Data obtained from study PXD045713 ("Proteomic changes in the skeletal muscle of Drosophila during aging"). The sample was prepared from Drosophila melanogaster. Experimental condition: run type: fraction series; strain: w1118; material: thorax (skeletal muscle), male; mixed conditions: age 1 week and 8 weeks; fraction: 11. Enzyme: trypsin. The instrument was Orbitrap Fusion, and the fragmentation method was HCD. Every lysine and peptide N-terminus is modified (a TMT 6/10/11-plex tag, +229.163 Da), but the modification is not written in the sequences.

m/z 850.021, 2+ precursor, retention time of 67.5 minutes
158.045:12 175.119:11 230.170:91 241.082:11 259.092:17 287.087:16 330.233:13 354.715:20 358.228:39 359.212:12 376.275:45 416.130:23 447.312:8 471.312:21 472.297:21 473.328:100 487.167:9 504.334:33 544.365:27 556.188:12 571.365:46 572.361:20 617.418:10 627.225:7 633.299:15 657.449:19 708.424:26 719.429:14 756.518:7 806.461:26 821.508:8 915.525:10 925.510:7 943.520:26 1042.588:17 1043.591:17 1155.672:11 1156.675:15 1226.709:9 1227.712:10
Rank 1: QITFSHVLAPK (very strong)
Elemental formula: C74[13C]8H133N17[15N]2O19
Theoretical neutral mass: 1698.0234 Da
Backbone bonds with an ion: 10 of 10
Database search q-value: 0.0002
Organism: Drosophila melanogaster
Identified fragments: 230.170 tag ion, 330.233 a1, 358.228 b1, 376.275 y1, 471.312 b2, 473.328 y2, 544.365 y3, 572.361 b3, 657.449 y4, 719.429 b4, 756.518 y5, 806.461 b5, 915.525 a6, 925.510 b6-H2O, 943.520 b6, 1042.588 b7, 1043.591 b7 iso1, 1155.672 b8, 1156.675 b8 iso1, 1226.709 b9, 1227.712 b9 iso1